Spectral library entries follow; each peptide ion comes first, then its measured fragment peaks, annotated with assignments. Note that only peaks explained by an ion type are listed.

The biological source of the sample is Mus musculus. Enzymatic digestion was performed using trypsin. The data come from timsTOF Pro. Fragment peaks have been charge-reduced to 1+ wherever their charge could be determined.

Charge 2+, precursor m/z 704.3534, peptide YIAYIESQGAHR
* 249.158;0.23 a2
* 277.154;0.17 b2
* 312.175;0.02 y2
* 328.164;0.02 y6²⁺
* 348.190;0.27 b3
* 440.233;0.04 y4
* 461.278;0.03 int. IAYI
* 483.256;0.07 a4
* 511.254;0.20 b4
* 568.293;0.08 y5
* 655.325;0.42 y6
* 695.347;0.03 precursor-H2O²⁺
* 767.343;0.11 y7-NH3
* 784.369;1.00 y7
* 897.453;0.76 y8
* 1060.515;0.48 y9
* 1131.551;0.84 y10
Confidence in the match: 99%

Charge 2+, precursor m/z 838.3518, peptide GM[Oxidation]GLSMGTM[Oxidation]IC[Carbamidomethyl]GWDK
* 262.086;0.05 b3
* 347.174;0.11 a4
* 375.170;0.06 b4
* 505.240;0.07 y4
* 529.247;0.05 b6-CH4SO
* 665.271;0.12 y5
* 778.355;0.07 y6
* 925.390;0.04 y7
* 1026.435;0.03 y8
* 1083.457;0.24 y9
* 1214.500;0.05 y10
* 1301.531;0.14 y11
* 1675.703;1.00 precursor
Confidence in the match: 99%

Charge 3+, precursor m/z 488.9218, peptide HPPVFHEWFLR
* 235.120;0.09 b2
* 294.180;0.13 int. PPV
* 314.162;0.11 b3-H2O
* 344.193;0.10 int. PVF
* 414.178;0.05 int. FHE
* 431.238;0.08 b4
* 435.268;0.20 y3
* 550.310;0.14 a5
* 560.297;0.10 b5-H2O
* 578.307;0.41 b5
* 610.297;0.07 int. PVFHE
* 621.350;0.73 y4
* 707.351;0.08 int. PPVFHE
* 750.391;1.00 y5
* 796.376;0.05 int. PVFHEW
* 826.401;0.06 b7-H2O
* 887.449;0.55 y6
* 1016.515;0.08 y7-H2O
* 1034.517;0.52 y7
* 1133.585;0.24 y8
* 1230.639;0.93 y9
* 1327.692;0.77 y10
Confidence in the match: 99%